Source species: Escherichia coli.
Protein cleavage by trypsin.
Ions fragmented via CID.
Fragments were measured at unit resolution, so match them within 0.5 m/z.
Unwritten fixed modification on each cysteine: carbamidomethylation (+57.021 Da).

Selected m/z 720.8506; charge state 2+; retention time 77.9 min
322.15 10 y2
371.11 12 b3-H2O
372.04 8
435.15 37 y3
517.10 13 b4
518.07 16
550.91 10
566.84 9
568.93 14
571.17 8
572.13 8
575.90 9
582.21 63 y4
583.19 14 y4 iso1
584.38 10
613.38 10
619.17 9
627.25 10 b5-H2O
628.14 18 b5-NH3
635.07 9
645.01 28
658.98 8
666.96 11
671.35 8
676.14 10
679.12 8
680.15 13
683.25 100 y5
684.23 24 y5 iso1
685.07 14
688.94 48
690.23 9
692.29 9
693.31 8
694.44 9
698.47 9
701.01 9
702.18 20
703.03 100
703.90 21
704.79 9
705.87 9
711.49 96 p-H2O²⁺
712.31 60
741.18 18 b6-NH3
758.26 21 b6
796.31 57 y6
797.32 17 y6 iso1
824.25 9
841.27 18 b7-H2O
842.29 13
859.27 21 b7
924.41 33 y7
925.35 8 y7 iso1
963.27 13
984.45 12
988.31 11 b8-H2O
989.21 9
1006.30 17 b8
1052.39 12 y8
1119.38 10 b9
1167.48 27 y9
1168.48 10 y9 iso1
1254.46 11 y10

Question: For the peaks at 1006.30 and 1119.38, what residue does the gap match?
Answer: The step is 113.08; leucine or isoleucine (L/I) has residue mass 113.08 and matches it.

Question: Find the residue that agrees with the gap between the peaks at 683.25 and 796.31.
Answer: The two peaks differ by 113.06; this matches leucine or isoleucine (L/I), residue mass 113.08.

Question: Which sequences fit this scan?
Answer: WSDQQLTFLM[Oxidation]R - firm

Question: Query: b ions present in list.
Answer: b4, b6, b7, b8 and b9.

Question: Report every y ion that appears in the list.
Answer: y2, y3, y4, y5, y6, y7, y8, y9 and y10.